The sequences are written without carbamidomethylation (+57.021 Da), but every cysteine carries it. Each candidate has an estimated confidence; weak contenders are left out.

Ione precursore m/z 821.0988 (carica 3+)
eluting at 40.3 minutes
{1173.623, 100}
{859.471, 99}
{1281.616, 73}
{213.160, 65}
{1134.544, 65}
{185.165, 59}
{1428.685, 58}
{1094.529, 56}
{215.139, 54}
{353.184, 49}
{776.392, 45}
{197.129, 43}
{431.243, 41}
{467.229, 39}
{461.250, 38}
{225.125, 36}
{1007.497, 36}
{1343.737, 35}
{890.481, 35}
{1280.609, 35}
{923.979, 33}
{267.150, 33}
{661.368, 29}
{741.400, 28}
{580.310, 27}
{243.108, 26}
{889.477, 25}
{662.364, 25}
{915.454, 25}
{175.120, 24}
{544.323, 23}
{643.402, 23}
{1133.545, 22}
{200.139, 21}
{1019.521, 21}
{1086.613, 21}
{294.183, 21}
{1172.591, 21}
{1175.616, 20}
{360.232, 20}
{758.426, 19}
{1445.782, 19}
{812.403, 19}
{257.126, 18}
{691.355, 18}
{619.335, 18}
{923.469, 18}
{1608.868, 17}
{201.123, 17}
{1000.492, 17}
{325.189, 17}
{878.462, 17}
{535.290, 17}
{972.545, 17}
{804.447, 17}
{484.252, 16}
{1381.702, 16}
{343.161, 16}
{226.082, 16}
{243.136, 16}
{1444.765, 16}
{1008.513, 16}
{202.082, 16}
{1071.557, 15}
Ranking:
1. ELQNIQQYTGISNITDVLHFK, probability 99%
Calculated monoisotopic mass: 2460.2649 Da; Explained intensity: 39%
Annotated peaks: 294.183: y2, 431.243: y3, 544.323: y4, 643.402: y5, 758.426: y6, 859.471: y7, 972.545: y8, 1086.613: y9, 1173.623: y10, 1343.737: y12, 1444.765: y13, 243.136: b2, 741.400: y6-NH3, 535.290: y9-NH3²⁺, 923.469: y16-H2O²⁺, 923.979: y16-NH3²⁺, 225.125: b2-H2O, 353.184: b3-H2O, 467.229: b4-H2O, 580.310: b5-H2O, 1000.492: b8-NH3, 215.139: a2, 484.252: internal-QNIQ

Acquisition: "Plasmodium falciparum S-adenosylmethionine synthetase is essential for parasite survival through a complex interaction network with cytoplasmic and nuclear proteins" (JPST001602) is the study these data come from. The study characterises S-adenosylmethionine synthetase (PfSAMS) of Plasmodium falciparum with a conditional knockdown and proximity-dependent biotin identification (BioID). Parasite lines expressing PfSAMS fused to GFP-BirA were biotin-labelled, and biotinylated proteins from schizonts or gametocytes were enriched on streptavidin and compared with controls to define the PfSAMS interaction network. Conditions of this sample: organism: Plasmodium falciparum; strain: NF54; extract: streptavidin pull-down of biotinylated proteins; method: nanoLC-MS/MS Orbitrap Exploris 480 DDA positive mode. The digesting enzyme was trypsin. The fragments were produced by HCD.